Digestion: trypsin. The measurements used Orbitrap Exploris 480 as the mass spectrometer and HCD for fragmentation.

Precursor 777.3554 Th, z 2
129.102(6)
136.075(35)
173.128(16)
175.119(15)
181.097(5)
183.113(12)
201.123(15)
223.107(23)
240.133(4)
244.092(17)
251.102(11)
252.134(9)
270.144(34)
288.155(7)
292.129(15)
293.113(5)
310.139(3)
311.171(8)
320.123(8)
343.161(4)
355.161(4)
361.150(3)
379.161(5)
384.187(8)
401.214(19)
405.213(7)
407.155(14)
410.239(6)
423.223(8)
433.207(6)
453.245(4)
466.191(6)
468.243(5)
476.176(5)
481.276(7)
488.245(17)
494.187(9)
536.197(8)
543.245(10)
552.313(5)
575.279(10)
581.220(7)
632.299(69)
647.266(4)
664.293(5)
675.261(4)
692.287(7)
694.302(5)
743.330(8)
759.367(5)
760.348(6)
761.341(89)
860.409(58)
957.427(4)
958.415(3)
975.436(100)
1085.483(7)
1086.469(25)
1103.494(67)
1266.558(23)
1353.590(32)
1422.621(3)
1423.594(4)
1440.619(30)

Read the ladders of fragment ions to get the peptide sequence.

The 2+ precursor at m/z 777.3554 corresponds to a neutral mass of 1552.696 Da.

The y series is read from the C-terminus and starts from water plus a proton (19.018):
y1 175.119: +156.101 = R
y3 401.214: +226.095 = tentatively E + P, order unknown
y4 488.245: +87.031 = S
y5 575.279: +87.034 = S
y6 632.299: +57.020 = G
y7 761.341: +129.042 = E
y8 860.409: +99.068 = V
y9 975.436: +115.027 = D
y10 1103.494: +128.058 = Q
y11 1266.558: +163.064 = Y
y12 1353.590: +87.032 = S
y13 1440.619: +87.029 = S
Step from the final y ion to the whole peptide (MH+): 113.08 = L/I

Reading from the N-terminal end, the b series starts at a proton (1.007):
b2 201.123: +200.116 = tentatively L/I + S, or T + V, order unknown
b3 288.155: +87.032 = S
b ion 694.302: +406.147 = a stretch that the mass alone does not identify

Reading, N- to C-terminus: LSSYQDVEGSS[226.095]R (unresolved stretches are given as masses). Leu and Ile weigh the same, so both are written L.

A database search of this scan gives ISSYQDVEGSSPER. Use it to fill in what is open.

226.095: PE, 226.095 by calculation
Total: 1552.701 Da calculated, 1552.696 Da from the precursor.

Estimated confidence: 99%
Fragment ions: 136.08 [imm(Y)]; 173.13 [a2]; 175.12 [y1]; 183.11 [b2-H2O]; 201.12 [b2]; 223.11 [SY-CO internal]; 244.09 [QD internal]; 251.10 [SY internal]; 270.14 [b3-H2O]; 288.16 [b3]; 292.13 [YQ internal]; 343.16 [QDV internal]; 361.15 [SYQ-H2O internal]; 379.16 [SYQ internal]; 384.19 [y3-NH3]; 401.21 [y3]; 407.16 [YQD internal]; 433.21 [b4-H2O]; 466.19 [SSYQ internal]; 488.25 [y4]; 494.19 [SYQD internal]; 543.25 [y10-H2O++]; 575.28 [y5]; 632.30 [y6]; 694.30 [b6]; 743.33 [y7-H2O]; 761.34 [y7]; 860.41 [y8]; 957.43 [y9-H2O]; 958.42 [y9-NH3]; 975.44 [y9]; 1085.48 [y10-H2O]; 1086.47 [y10-NH3]; 1103.49 [y10]; 1266.56 [y11]; 1353.59 [y12]; 1422.62 [y13-H2O]; 1423.59 [y13-NH3]; 1440.62 [y13]